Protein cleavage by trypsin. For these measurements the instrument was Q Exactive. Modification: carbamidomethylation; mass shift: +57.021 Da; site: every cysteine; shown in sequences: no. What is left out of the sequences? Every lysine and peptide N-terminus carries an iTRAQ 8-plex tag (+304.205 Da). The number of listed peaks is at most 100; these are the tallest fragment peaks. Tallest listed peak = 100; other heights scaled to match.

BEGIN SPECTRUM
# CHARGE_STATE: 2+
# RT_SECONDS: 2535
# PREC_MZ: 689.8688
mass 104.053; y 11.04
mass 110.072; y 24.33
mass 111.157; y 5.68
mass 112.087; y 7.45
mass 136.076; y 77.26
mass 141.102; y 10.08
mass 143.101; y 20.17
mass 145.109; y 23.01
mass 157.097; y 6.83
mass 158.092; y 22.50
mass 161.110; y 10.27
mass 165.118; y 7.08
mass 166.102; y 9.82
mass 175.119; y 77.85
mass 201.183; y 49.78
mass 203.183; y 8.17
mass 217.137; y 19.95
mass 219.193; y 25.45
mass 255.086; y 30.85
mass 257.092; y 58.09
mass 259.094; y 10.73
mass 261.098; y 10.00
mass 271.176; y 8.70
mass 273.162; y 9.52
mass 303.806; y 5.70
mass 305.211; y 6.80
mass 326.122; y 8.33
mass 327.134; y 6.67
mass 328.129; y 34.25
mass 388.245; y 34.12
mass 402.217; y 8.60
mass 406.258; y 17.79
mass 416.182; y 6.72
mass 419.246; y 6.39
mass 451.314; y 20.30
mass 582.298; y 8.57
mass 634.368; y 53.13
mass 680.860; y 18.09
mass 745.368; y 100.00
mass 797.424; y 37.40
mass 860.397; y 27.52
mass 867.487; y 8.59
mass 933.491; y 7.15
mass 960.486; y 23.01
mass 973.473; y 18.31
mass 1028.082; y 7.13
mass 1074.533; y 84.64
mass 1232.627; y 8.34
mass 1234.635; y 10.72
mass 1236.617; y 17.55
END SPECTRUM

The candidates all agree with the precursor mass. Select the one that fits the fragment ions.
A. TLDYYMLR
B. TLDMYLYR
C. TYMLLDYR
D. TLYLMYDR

A
Matched b and y fragment ions: 10 for A, 6 for B, 3 for C and 4 for D.

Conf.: almost certain, 99%
Annotated peaks: y1 175.119, y3 419.246, y4 582.298, y5 745.368, y6 860.397, y7 973.473, b1 406.258, b3 634.368, b4 797.424, b5 960.486, y1-NH3 158.092, y2-NH3 271.176, y3-NH3 402.217, precursor-H2O^2 680.860, int(YY) 327.134, imm(M) 104.053, imm(R-NH3) 112.087, imm(Y) 136.076, whole tag 305.211